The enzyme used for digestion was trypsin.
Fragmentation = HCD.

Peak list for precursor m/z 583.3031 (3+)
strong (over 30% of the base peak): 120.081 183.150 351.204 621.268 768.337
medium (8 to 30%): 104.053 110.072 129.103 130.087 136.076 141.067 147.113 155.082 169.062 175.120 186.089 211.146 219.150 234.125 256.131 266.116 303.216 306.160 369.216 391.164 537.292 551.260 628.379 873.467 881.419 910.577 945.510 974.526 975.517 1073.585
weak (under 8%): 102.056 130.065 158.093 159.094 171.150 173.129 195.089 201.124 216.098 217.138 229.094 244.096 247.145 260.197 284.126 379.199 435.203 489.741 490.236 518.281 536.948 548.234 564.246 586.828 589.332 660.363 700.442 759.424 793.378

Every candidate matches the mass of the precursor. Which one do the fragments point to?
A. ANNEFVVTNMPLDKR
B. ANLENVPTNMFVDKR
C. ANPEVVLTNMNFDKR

A: ANNEFVVTNMPLDKR.

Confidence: confident
Annotation: y1 175.120, y2 303.216, y5 628.379, y6 759.424, y7 873.467, y8 974.526, y9 1073.585, y9²⁺ 537.292, y10²⁺ 586.828, y11²⁺ 660.363, b2 186.089, b2-NH3 169.062, a2 158.093, int NEF 391.164, int NEFV 490.236, immonium E 102.056, immonium M 104.053, immonium F 120.081